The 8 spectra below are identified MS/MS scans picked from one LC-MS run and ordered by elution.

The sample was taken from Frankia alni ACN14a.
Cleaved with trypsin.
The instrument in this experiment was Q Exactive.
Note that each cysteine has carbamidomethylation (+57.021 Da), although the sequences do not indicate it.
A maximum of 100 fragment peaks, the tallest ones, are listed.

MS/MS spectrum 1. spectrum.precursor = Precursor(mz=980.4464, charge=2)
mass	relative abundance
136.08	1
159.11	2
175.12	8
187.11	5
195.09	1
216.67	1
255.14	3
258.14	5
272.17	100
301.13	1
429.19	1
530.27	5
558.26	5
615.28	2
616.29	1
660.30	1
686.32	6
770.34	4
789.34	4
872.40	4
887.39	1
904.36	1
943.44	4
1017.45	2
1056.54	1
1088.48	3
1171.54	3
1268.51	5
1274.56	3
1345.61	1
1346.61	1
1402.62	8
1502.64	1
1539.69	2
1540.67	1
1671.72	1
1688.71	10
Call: SVAYHGAWALDEGTDDPR, 0.99
Source protein: Acyl-CoA dehydrogenase (FRAAL0379, Q0RTP3) | Location: 338-355 | Order taken from the database: S1-V2, G13-D16
Fragment assignments: 136.08 (imm Y); 159.11 (a2); 175.12 (y1); 187.11 (b2); 195.09 (internal HG); 255.14 (y2-NH3); 258.14 (b3); 272.17 (y2); 301.13 (internal YH); 429.19 (internal AYHG); 530.27 (a5); 558.26 (b5); 615.28 (b6); 660.30 (y6); 686.32 (b7); 770.34 (y14++); 789.34 (y7); 872.40 (b8); 887.39 (y16++); 904.36 (y8); 943.44 (b9); 1017.45 (y9); 1056.54 (b10); 1088.48 (y10); 1171.54 (b11); 1274.56 (y11); 1345.61 (y12); 1346.61 (y12 isotope); 1402.62 (y13); 1539.69 (y14); 1688.71 (b16)

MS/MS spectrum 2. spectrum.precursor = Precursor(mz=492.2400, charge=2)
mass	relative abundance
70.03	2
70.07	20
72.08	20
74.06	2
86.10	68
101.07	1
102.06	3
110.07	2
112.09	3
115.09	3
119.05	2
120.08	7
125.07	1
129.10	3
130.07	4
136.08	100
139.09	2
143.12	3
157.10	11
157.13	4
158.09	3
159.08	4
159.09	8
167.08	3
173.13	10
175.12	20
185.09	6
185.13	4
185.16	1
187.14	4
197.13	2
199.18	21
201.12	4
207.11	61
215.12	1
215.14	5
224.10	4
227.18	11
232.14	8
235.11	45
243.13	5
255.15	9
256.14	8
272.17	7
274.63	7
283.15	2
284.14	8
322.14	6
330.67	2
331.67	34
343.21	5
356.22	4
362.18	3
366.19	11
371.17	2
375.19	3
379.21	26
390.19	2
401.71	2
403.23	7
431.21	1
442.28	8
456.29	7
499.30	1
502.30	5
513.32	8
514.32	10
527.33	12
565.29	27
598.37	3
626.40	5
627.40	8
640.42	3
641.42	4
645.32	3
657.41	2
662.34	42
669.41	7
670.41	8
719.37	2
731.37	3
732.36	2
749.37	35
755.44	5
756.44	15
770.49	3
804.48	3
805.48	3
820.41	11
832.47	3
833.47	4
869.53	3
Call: YASPWFGR, 0.99
Source protein: N-acetylmuramoyl-L-alanine amidase domain-containing protein (FRAAL6784, Q0RAY3) | Location: 241-248 | Order taken from the database: none
Fragment assignments: 70.07 (imm P); 112.09 (imm R-NH3); 120.08 (imm F); 136.08 (imm Y); 157.10 (internal SP-CO); 158.09 (y1-NH3); 159.08 (internal AS); 159.09 (imm W); 167.08 (internal SP-H2O); 175.12 (y1); 185.09 (internal SP); 207.11 (a2); 215.12 (y2-NH3); 232.14 (y2); 235.11 (b2); 256.14 (internal PW-CO); 274.63 (y4-NH3++); 283.15 (y4++); 284.14 (internal PW); 322.14 (b3); 331.67 (y5++); 362.18 (y3-NH3); 366.19 (y6-H2O++); 375.19 (y6++); 379.21 (y3); 401.71 (y7-H2O++); 431.21 (internal PWF); 565.29 (y4); 645.32 (y5-NH3); 662.34 (y5); 731.37 (y6-H2O); 749.37 (y6); 820.41 (y7)
Likely co-fragmented peptide: ILEIAAVPR (2+, m/z 491.31): 227.18 (b2); 272.17 (y2); 356.22 (b3); 442.28 (y4); 513.32 (y5); 626.40 (y6); 755.44 (y7)

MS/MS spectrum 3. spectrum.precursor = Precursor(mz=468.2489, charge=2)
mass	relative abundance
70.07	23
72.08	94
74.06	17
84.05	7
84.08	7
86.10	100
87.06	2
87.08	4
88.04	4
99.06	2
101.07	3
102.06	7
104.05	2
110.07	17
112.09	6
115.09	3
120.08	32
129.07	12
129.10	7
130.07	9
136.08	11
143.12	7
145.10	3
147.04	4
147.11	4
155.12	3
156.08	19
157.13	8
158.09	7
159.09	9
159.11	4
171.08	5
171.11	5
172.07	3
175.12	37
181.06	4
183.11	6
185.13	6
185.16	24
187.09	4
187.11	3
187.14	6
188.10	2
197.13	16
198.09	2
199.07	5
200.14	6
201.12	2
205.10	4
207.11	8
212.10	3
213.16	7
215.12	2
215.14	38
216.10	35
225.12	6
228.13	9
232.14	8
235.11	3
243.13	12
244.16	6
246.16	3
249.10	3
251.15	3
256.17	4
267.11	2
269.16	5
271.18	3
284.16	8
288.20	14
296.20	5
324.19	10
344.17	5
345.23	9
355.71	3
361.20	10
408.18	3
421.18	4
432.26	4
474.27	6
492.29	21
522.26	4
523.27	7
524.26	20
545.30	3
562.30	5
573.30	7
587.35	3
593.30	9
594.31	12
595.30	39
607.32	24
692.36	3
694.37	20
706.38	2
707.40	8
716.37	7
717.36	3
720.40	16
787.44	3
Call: TNIDFLGR, 0.99
Source protein: Pyruvate carboxylase (FRAAL0680, Q0RSV0) | Location: 429-436 | Order taken from the database: T1-N2
Fragment assignments: 74.06 (a1); 86.10 (imm L/I); 87.06 (imm N); 88.04 (imm D); 112.09 (imm R-NH3); 120.08 (imm F); 158.09 (y1-NH3); 175.12 (y1); 188.10 (a2); 198.09 (b2-H2O); 199.07 (b2-NH3); 215.12 (y2-NH3); 216.10 (b2); 232.14 (y2); 345.23 (y3); 492.29 (y4); 607.32 (y5); 720.40 (y6)

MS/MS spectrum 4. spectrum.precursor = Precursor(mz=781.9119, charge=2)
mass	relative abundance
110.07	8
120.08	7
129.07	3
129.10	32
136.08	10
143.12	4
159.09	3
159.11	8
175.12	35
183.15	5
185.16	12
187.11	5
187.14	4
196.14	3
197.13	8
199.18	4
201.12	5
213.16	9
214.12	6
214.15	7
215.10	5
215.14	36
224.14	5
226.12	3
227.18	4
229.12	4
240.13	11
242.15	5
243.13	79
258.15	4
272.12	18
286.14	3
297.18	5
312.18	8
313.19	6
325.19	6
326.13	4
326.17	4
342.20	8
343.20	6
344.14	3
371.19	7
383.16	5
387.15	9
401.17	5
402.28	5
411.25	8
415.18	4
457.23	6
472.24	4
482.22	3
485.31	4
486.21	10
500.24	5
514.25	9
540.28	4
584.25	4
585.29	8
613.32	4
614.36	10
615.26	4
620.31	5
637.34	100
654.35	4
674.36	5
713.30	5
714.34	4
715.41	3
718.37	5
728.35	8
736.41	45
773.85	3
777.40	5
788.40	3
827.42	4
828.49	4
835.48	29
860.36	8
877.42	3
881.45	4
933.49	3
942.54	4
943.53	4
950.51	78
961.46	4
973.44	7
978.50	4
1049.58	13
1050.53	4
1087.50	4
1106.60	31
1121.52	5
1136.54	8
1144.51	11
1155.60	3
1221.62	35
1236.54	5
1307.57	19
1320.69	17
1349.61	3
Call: IEVDGVDVVPEVHR, 0.99
Source protein: Glucose-6-phosphate isomerase (pgi, Q0RUK4) | Location: 128-141 | Order taken from the database: I1-E2, P10-E11
Fragment assignments: 110.07 (imm H); 175.12 (y1); 187.11 (internal VD-CO); 197.13 (internal VP); 201.12 (internal EV-CO); 215.10 (internal VD); 215.14 (a2); 229.12 (internal EV); 243.13 (b2); 272.12 (internal VDG); 312.18 (y2); 326.13 (internal EVD-H2O); 342.20 (b3); 344.14 (internal EVD); 371.19 (internal VDGV); 387.15 (internal DGVD); 401.17 (internal EVDG); 411.25 (y3); 457.23 (b4); 514.25 (b5); 613.32 (b6); 620.31 (y5-NH3); 637.34 (y5); 728.35 (b7); 736.41 (y6); 827.42 (b8); 835.48 (y7); 933.49 (y8-NH3); 950.51 (y8); 1049.58 (y9); 1106.60 (y10); 1221.62 (y11); 1320.69 (y12)
Likely co-fragmented peptide: EKYGNLFEMYDR (2+, m/z 782.86): 258.15 (b2); 584.25 (y4); 860.36 (y6); 973.44 (y7); 1144.51 (y9); 1307.57 (y10)

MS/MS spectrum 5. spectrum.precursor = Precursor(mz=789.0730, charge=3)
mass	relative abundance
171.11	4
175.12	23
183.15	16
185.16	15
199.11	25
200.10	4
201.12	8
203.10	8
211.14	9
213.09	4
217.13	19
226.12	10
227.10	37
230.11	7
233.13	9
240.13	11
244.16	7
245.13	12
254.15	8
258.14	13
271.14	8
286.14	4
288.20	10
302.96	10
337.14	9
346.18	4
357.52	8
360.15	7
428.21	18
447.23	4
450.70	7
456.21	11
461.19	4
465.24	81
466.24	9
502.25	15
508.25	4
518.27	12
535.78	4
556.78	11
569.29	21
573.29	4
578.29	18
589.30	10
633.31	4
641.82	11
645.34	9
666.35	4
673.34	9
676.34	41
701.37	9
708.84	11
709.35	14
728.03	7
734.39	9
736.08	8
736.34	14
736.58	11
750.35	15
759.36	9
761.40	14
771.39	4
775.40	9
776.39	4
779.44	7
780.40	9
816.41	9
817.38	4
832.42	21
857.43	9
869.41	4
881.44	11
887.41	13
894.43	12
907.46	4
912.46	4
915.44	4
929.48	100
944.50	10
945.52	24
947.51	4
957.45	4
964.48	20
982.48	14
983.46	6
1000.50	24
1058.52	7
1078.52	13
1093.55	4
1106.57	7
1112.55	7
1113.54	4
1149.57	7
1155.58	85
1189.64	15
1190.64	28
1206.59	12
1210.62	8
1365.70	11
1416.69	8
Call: TTTQPATGELPIPEPGVSAASGQR, 0.99
Source protein: Aspartate--tRNA(Asp/Asn) ligase (aspS, Q0RRF5) | Location: 2-25 | Order taken from the database: T3-E9, P11-I12, S21-Q23
Fragment assignments: 175.12 (y1); 183.15 (internal LP-CO); 199.11 (internal PE-CO); 203.10 (b2); 211.14 (internal LP); 226.12 (internal QP); 227.10 (internal PE); 230.11 (internal TQ); 240.13 (internal VSA-H2O); 254.15 (internal PGV); 258.14 (internal VSA); 286.14 (b3-H2O); 428.21 (internal TTQP); 447.23 (y4); 456.21 (internal PATGE); 465.24 (y10++); 518.27 (y5); 569.29 (y12-H2O++); 578.29 (y12++); 589.30 (y6); 676.34 (y7); 775.40 (y8); 832.42 (y9); 869.41 (b9-H2O); 887.41 (b9); 912.46 (y10-NH3); 929.48 (y10); 982.48 (b10-H2O); 983.46 (b10-NH3); 1000.50 (b10); 1058.52 (y11); 1155.58 (y12); 1210.62 (b12); 1365.70 (y14)

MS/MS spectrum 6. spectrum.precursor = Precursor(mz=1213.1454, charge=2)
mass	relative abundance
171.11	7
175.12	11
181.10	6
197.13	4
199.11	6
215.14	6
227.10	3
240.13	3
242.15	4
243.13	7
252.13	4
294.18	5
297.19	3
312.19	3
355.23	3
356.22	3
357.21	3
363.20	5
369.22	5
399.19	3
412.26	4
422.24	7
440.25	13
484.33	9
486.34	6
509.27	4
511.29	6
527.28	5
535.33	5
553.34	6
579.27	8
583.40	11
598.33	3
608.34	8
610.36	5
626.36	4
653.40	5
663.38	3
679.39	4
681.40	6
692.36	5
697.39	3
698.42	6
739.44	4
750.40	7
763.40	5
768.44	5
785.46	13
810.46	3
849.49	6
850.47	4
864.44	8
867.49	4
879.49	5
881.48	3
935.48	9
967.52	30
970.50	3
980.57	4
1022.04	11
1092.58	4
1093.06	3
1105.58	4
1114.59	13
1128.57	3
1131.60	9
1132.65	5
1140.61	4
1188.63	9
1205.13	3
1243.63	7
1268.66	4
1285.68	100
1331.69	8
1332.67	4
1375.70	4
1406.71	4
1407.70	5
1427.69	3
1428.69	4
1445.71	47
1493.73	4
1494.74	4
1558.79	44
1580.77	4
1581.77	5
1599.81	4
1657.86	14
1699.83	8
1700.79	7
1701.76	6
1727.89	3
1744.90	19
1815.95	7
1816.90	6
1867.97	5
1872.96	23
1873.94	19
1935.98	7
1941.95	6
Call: AVAPTLGASVLCPGPVATALSETSR, 0.99
Source protein: Short chain dehydrogenase (FRAAL3052, Q0RLA9) | Location: 176-200 | Order taken from the database: A1-V2, P4-T5, P15-V16, S21-E22, T23-S24
Fragment assignments: 171.11 (b2); 175.12 (y1); 181.10 (internal PT-H2O); 197.13 (internal PV); 199.11 (internal PT); 215.14 (internal TL); 242.15 (b3); 252.13 (internal PGP); 294.18 (internal PTL-H2O); 312.19 (internal PTL); 357.21 (internal ATAL); 363.20 (y3); 422.24 (b5-H2O); 440.25 (b5); 527.28 (internal PTLGAS); 535.33 (b6-H2O); 553.34 (b6); 579.27 (y5); 610.36 (b7); 653.40 (a8); 663.38 (b8-H2O); 681.40 (b8); 692.36 (y6); 750.40 (b9-H2O); 763.40 (y7); 768.44 (b9); 849.49 (b10-H2O); 864.44 (y8); 867.49 (b10); 935.48 (y9); 980.57 (b11); 1092.58 (y22++); 1114.59 (y11-NH3); 1131.60 (y11); 1140.61 (b12); 1188.63 (y12); 1268.66 (y13-NH3); 1285.68 (y13); 1427.69 (y14-H2O); 1428.69 (y14-NH3); 1445.71 (y14); 1558.79 (y15); 1657.86 (y16); 1727.89 (y17-NH3); 1744.90 (y17); 1815.95 (y18); 1872.96 (y19)

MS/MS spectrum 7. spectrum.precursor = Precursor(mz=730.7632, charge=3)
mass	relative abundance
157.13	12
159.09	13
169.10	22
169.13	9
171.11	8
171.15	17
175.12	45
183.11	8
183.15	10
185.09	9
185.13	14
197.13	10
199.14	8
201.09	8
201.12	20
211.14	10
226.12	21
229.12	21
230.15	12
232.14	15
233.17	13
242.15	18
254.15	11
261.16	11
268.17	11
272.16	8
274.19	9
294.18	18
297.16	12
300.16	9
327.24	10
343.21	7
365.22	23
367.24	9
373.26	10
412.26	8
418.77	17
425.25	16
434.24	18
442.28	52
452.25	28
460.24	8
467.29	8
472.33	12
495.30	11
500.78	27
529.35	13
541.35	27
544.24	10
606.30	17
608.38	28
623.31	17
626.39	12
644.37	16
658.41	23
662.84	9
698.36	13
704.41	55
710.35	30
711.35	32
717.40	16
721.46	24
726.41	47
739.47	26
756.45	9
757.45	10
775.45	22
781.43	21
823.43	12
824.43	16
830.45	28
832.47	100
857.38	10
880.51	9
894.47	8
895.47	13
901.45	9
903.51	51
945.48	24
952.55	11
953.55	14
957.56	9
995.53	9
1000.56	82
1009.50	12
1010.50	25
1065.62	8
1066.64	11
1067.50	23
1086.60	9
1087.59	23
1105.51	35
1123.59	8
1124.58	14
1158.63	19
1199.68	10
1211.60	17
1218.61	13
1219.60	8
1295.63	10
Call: LAGLGLTLPPVASPAGAYVPAVR, 0.99
Source protein: Translation initiation inhibitor putative signal peptide (FRAAL6552, Q0RBK9) | Location: 8-30 | Order taken from the database: L1-A2, L4-G5, L6-T7, P9-V11, P20-A21
Fragment assignments: 157.13 (a2); 169.10 (internal PA); 169.13 (internal PV-CO); 171.11 (internal GL); 175.12 (y1); 183.15 (internal LP-CO); 185.09 (internal SP); 185.13 (b2); 197.13 (internal PV); 211.14 (internal LP); 226.12 (internal PAG); 242.15 (b3); 254.15 (internal GLT-H2O); 268.17 (internal PVA); 272.16 (internal GLT); 274.19 (y2); 294.18 (internal PPV); 297.16 (internal PAGA); 365.22 (internal PPVA); 367.24 (internal VPAV); 412.26 (b5); 425.25 (y4-NH3); 442.28 (y4); 452.25 (internal PPVAS); 500.78 (y10++); 541.35 (y5); 608.38 (b7-H2O); 626.39 (b7); 704.41 (y6); 717.40 (y15-H2O++); 721.46 (b8-H2O); 726.41 (y15++); 739.47 (b8); 775.45 (y7); 832.47 (y8); 903.51 (y9); 1000.56 (y10); 1087.59 (y11); 1158.63 (y12)
Likely co-fragmented peptide: VVGESMINAAICDGDWVVVR (3+, m/z 730.69): 199.14 (b2); 373.26 (y3); 472.33 (y4); 658.41 (y5); 830.45 (y7); 901.45 (b9); 945.48 (y8); 1105.51 (y9)

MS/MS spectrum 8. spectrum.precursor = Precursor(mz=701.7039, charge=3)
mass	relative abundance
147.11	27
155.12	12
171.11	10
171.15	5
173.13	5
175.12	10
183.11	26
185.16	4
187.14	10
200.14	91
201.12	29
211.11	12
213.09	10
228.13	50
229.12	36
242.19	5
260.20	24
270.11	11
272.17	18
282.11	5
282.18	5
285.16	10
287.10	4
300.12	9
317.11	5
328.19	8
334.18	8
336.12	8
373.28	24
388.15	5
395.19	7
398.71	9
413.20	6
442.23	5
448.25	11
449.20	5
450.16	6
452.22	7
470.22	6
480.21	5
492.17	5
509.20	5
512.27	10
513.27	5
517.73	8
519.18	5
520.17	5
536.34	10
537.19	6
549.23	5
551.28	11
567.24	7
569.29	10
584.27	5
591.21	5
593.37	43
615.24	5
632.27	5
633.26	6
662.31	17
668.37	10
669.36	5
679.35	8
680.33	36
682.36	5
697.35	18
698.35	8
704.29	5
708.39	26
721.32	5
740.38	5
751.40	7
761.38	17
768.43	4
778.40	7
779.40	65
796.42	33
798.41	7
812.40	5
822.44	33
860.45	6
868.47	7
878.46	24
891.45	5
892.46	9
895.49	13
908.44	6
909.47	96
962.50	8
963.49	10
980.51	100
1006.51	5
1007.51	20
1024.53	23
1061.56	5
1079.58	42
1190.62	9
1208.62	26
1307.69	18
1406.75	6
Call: NLGPDSLVVEVASNDGYLLK, 0.99
Source protein: NDP-hexose 3-C-methyltransferase protein (FRAAL6253, Q0RCE9) | Location: 126-145 | Order taken from the database: N1-L2, P4-S6
Fragment assignments: 147.11 (y1); 171.11 (internal LG); 173.13 (internal SL-CO); 183.11 (internal SL-H2O); 187.14 (y3++); 200.14 (a2); 201.12 (internal SL); 211.11 (b2-NH3); 213.09 (internal PD); 228.13 (b2); 229.12 (internal VE); 242.19 (y2-H2O); 260.20 (y2); 270.11 (internal GPD); 282.11 (internal PDS-H2O); 285.16 (b3); 287.10 (internal NDG); 300.12 (internal PDS); 317.11 (internal SND); 328.19 (internal VVE); 334.18 (internal GYL); 336.12 (internal DGY); 373.28 (y3); 388.15 (internal ASND); 413.20 (internal PDSL); 449.20 (internal DGYL); 450.16 (internal NDGY); 480.21 (b5-NH3); 512.27 (internal PDSLV); 536.34 (y4); 567.24 (b6-NH3); 584.27 (b6); 593.37 (y5); 669.36 (a7); 680.33 (b7-NH3); 697.35 (b7); 708.39 (y6); 768.43 (a8); 778.40 (b8-H2O); 779.40 (b8-NH3); 796.42 (b8); 822.44 (y7); 878.46 (b9-NH3); 891.45 (y8-H2O); 895.49 (b9); 909.47 (y8); 962.50 (y9-H2O); 963.49 (y9-NH3); 980.51 (y9); 1006.51 (b10-H2O); 1007.51 (b10-NH3); 1024.53 (b10); 1061.56 (y10-H2O); 1079.58 (y10); 1190.62 (y11-H2O); 1208.62 (y11); 1307.69 (y12); 1406.75 (y13)